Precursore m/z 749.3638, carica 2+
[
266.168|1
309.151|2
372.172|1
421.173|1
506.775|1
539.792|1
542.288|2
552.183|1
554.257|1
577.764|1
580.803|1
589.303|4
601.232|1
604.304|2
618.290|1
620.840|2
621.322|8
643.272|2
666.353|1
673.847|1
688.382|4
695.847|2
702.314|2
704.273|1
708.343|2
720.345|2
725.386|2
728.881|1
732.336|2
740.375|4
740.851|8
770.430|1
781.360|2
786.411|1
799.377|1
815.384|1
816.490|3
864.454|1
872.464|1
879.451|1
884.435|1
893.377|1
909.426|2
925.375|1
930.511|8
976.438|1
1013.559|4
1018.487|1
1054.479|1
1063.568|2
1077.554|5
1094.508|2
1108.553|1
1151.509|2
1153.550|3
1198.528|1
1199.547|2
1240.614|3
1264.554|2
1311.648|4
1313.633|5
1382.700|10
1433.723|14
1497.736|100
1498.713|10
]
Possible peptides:
#1 DAAYM(ox)NKVELEAK (confident)
Mods: oxidation on M5
Chemical formula: C64H104N16O23S
Calculated mass: 1496.7181 Da
Intensity explained: 22%
Bonds covered: 8 of 12
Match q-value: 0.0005
Residues whose order the peaks leave open: E9-K13
Ions assigned: internal ELE 372.172, b4 421.173, y6 688.382, parent-H2O++ 740.375, parent-NH3++ 740.851, y7 816.490, b8 909.426, y8 930.511, y9-CH4SO 1013.559, y9 1077.554, y10 1240.614, y11 1311.648, y12 1382.700

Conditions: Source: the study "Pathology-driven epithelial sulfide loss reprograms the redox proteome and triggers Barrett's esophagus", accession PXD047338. Sample species: Homo sapiens. Protein cleavage by trypsin. The experiment used timsTOF Pro 2 as its mass spectrometer.